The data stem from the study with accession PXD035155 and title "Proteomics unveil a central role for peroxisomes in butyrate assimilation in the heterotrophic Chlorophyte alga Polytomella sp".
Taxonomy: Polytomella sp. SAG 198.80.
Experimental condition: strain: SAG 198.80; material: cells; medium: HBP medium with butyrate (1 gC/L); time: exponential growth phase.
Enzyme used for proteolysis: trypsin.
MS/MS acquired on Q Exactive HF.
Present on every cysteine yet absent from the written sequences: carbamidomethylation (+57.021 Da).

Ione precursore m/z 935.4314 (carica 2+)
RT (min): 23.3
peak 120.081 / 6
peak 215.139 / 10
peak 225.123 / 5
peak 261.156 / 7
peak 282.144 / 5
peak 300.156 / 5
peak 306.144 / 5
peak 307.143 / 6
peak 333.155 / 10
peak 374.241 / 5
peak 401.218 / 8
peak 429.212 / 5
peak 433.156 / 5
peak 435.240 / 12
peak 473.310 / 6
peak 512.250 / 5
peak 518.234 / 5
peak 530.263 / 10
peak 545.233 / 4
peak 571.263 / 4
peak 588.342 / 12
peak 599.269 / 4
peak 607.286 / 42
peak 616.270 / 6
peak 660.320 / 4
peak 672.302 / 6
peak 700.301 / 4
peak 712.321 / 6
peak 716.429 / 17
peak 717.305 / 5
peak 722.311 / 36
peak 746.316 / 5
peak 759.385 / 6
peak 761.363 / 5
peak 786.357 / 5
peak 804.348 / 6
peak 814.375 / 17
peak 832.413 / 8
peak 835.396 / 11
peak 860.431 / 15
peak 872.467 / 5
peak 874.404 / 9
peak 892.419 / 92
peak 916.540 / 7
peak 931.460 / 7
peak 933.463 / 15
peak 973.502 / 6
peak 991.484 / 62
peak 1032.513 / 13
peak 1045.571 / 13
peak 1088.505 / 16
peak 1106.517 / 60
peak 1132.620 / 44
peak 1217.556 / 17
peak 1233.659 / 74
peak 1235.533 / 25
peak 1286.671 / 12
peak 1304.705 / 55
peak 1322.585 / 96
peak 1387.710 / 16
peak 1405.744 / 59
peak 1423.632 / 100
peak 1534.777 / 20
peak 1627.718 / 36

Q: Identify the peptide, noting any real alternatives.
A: EIGFTSEDVGLDGDKCK
Conf.: confident

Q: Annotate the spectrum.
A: {"120.081": "immonium F", "215.139": "a2", "225.123": "b2-H2O", "282.144": "b3-H2O", "300.156": "b3", "306.144": "int GFT", "307.143": "y2", "429.212": "b4-H2O", "433.156": "int TSED", "435.240": "y3", "530.263": "b5-H2O", "607.286": "y5", "712.321": "y13^2", "722.311": "y6", "835.396": "y7", "874.404": "y8-H2O", "892.419": "y8", "991.484": "y9", "1088.505": "y10-H2O", "1106.517": "y10", "1217.556": "y11-H2O", "1322.585": "y12", "1423.632": "y13", "1627.718": "y15"}